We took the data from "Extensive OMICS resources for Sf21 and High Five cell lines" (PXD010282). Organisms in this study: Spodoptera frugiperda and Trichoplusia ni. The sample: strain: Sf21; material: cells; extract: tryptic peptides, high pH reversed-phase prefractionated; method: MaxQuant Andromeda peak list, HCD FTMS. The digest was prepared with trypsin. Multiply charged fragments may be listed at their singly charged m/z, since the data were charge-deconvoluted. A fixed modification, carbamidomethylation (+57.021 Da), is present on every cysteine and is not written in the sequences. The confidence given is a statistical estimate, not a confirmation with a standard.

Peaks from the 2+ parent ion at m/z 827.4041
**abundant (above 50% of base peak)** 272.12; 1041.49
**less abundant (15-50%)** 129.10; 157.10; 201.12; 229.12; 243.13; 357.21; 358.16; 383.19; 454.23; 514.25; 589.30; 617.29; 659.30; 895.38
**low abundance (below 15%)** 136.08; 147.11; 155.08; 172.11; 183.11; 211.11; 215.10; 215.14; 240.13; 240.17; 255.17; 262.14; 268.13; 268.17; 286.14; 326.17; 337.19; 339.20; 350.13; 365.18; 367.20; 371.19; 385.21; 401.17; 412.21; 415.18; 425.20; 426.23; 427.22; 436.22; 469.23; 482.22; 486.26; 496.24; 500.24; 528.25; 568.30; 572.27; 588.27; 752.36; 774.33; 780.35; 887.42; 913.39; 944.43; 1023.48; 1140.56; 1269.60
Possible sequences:
1) GVDIEVPGLDAYYDK	99%
Mods: none
Formula: C75H112N16O26
Calculated monoisotopic mass: 1652.7934 Da
Explained intensity: 78%
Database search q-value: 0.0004
Organism: Spodoptera frugiperda
Observed mass: 1652.794 Da
Residues the ladder does not order: G1-V2
Interpreted peaks:
129.10 a2
136.08 Y immonium
147.11 y1
155.08 int(PG)
157.10 b2
201.12 int(DI-CO)
215.10 int(VD)
215.14 int(IE-CO)
229.12 int(DI)
243.13 int(IE)
262.14 y2
268.17 int(PGL)
272.12 b3
286.14 int(GLD)
326.17 int(EVP)
350.13 int(DAY)
357.21 a4
358.16 int(DIE)
367.20 b4-H2O
383.19 int(EVPG)
385.21 b4
425.20 y3
454.23 int(PGLDA)
486.26 a5
496.24 b5-H2O
514.25 b5
588.27 y4
617.29 int(PGLDAY)
659.30 y5
774.33 y6
887.42 y7
944.43 y8
1023.48 y9-H2O
1041.49 y9
1140.56 y10
1269.60 y11